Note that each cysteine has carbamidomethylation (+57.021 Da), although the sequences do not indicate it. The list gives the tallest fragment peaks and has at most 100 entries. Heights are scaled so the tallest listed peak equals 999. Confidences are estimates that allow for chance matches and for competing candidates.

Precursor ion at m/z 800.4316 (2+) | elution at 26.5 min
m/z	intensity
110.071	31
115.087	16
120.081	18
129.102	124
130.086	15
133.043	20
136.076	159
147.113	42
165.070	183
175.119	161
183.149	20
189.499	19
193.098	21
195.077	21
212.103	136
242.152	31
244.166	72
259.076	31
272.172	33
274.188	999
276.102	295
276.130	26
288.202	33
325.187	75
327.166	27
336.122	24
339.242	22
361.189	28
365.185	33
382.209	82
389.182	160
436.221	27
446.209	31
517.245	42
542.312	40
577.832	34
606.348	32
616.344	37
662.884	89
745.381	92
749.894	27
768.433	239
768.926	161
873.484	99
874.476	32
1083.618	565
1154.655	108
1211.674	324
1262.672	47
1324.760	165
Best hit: M[Oxidation]QIGAPIKENIDVR (0.99)
Mods: oxidation on M1
Calculated monoisotopic mass: 1598.8450 Da
Precursor error: +2.3 ppm
Intensity explained: 77%
Bonds covered: 9 of 13
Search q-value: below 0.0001
Source protein: Polypeptide N-acetylgalactosaminyltransferase 3 (Galnt3, P70419)
Position in protein: 80-93
Organism: Mus musculus
Residues whose order the peaks leave open: M1-Q2, P6-I7, N10-D12
Marked peaks:
y1	175.119
y2	274.188
y5	616.344
y6	745.381
y7	873.484
y9	1083.618
y9++	542.312
y10	1154.655
y10++	577.832
y11	1211.674
y11++	606.348
y12	1324.760
y12++	662.884
b2	276.102
b3	389.182
b4	446.209
b5	517.245
b2-CH4SO	212.103
b2-NH3	259.076
b3-CH4SO	325.187
b4-CH4SO	382.209
b12-CH4SO	1262.672
a3	361.189
p-CH4SO++	768.433
internal-QI	242.152
internal-PIK	339.242

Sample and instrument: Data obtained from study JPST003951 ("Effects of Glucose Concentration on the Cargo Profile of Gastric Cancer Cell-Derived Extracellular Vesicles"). Source species: Mus musculus. The sample: strain: GAN-KP gastric cancer cells; material: extracellular vesicles from conditioned medium. Peptides were generated by digestion with trypsin. Data were collected on Q Exactive.